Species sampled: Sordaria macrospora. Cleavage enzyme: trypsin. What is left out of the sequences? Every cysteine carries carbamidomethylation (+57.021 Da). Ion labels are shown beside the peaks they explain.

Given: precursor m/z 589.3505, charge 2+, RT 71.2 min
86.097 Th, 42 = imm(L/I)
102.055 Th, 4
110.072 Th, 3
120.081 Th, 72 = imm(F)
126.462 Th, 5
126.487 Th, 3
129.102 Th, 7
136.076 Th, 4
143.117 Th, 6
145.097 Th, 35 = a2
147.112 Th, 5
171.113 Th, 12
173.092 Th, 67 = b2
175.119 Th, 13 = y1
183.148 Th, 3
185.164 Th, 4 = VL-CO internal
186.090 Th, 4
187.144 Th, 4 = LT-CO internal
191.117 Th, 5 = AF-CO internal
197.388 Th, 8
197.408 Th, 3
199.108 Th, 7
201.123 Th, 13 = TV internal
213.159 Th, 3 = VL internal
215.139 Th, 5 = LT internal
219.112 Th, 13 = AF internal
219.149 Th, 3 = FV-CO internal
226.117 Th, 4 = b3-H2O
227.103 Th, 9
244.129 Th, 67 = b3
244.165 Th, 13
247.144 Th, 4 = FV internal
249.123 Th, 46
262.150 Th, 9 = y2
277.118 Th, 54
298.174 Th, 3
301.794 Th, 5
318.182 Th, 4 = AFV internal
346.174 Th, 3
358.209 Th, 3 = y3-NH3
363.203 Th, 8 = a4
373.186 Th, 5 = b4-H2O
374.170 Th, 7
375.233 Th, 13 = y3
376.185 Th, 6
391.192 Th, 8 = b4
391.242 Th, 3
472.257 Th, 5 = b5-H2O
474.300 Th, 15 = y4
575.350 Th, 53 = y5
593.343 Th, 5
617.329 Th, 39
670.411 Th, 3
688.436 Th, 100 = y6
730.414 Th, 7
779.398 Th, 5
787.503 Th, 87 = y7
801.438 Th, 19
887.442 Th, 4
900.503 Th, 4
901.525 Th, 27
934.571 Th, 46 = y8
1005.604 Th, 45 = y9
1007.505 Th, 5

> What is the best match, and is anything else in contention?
{"TAAFVLTVLSR": 0.99}